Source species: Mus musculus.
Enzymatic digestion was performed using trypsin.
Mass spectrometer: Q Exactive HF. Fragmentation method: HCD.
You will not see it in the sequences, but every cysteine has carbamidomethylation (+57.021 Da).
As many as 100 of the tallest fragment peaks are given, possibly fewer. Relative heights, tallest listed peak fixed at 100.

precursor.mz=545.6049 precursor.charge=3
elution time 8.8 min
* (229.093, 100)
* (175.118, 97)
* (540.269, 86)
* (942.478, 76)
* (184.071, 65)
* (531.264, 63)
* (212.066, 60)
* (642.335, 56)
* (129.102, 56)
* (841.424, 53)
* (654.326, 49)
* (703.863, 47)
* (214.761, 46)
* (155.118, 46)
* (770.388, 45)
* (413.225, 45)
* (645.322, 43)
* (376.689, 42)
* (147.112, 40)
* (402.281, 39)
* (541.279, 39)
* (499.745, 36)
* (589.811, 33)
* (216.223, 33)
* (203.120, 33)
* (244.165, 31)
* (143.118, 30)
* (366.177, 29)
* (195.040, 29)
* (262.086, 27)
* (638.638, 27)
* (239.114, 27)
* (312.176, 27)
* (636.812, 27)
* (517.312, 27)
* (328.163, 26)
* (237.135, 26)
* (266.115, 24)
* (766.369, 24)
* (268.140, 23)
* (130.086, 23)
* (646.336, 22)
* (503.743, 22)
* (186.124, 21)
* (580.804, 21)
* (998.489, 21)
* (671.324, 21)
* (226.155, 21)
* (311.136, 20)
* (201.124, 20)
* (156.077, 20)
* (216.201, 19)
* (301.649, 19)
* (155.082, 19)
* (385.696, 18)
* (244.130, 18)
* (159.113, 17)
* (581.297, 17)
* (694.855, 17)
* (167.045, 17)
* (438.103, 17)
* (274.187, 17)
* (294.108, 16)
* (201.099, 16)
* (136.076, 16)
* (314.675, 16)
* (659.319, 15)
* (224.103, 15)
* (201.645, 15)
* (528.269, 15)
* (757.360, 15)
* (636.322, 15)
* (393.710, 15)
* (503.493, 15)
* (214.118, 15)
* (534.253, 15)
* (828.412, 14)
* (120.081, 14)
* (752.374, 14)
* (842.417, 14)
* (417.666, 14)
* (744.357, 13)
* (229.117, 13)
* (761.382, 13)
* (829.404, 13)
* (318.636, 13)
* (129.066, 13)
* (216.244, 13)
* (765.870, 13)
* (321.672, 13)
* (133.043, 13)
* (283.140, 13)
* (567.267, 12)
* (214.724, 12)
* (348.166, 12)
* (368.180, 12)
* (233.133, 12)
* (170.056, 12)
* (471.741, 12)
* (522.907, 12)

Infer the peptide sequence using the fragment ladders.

Converting the precursor at m/z 545.6049 (3+) to neutral mass gives 1633.793 Da.

y series, C-terminal residue first, counted from water plus a proton (19.018):
y1 175.118: +156.100 = R
y2 312.176: +137.058 = H
y3 413.225: +101.049 = T
y4 541.279: +128.054 = Q
y5 642.335: +101.056 = T
y6 770.388: +128.053 = Q
y7 841.424: +71.036 = A
y8 942.478: +101.054 = T
From: last y ion; to: whole peptide (MH+); difference: 692.32 = residues left unassigned

Reading from the N-terminal end, the b series starts at a proton (1.007):
b2 229.093: +228.086 = a gap that fits M + P, or N + N (order open)
b3 328.163: +99.070 = V

Given the precursor mass, the b ion at 328.163 and the y ion at 942.478 break bonds that are 365.17 apart: residues left unassigned

Together the steps give <gap 228.086>V<gap 365.17>TAQTQTHR, with each open stretch written as its mass.

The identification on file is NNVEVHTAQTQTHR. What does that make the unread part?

228.086: NN, 228.086 by calculation
365.17: EVH, 365.170 by calculation
Total: 1633.792 Da calculated, 1633.793 Da from the precursor.

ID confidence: 99%
Assignments: 175.118 y1, 186.124 int(NV-28), 201.099 a2, 201.124 int(VE-28), 212.066 b2-17, 214.118 int(NV), 229.093 b2, 229.117 int(VE), 237.135 int(VH), 239.114 int(HT), 311.136 b3-17, 312.176 y2, 321.672 y5^2, 328.163 b3, 348.166 int(EVH-18), 366.177 int(EVH), 376.689 y6-18^2, 385.696 y6^2, 413.225 y3, 471.741 y8^2, 531.264 y9-18^2, 540.269 y9^2, 541.279 y4, 580.804 y10-18^2, 581.297 y10-17^2, 589.811 y10^2, 642.335 y5, 645.322 y11-18^2, 654.326 y11^2, 694.855 y12-18^2, 703.863 y12^2, 752.374 y6-18, 770.388 y6, 841.424 y7, 942.478 y8